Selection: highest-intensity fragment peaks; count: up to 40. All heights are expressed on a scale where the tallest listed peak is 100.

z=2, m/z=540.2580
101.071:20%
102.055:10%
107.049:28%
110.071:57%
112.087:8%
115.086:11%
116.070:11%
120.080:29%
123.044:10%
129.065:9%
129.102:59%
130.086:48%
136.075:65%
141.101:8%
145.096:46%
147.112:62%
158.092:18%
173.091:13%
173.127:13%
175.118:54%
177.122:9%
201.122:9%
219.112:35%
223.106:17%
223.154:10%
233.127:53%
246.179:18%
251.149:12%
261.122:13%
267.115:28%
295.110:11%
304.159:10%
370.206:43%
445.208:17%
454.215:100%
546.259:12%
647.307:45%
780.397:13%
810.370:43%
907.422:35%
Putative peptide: TAPYTNQER
Confidence: 99%
Modified residues: none
Chemical formula: C45H70N14O17
Monoisotopic mass: 1078.5043 Da
Explained intensity: 51%
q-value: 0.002
From protein: Carboxylic ester hydrolase (Bma-ace-3, A0A0H5S7R0)
Position in protein: 481-489
Measured neutral mass: 1078.501 Da
Labelled peaks: 454.215 = y7²⁺, 136.075 = imm(Y), 175.118 = y1, 233.127 = internal-PY-CO, 145.096 = a2, 647.307 = y5, 810.370 = y6, 907.422 = y7, 101.071 = imm(Q), 158.092 = y1-NH3, 445.208 = y7-H2O²⁺, 261.122 = internal-PY, 173.091 = b2, 546.259 = y4, 102.055 = imm(E), 304.159 = y2, 112.087 = imm(R-NH3)

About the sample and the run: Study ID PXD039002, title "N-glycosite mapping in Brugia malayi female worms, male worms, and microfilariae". Taxon: Brugia malayi. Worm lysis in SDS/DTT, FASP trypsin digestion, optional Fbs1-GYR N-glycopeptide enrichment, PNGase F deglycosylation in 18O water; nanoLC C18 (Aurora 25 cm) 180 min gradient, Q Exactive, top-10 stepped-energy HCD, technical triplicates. Conditions of this sample: material: microfilariae; time: microfilariae; treatment: PNGase F deglycosylation in 18O water; extract: total tryptic peptides (no enrichment). The sample was digested using trypsin. The spectra come from Q Exactive, and fragmentation was by HCD.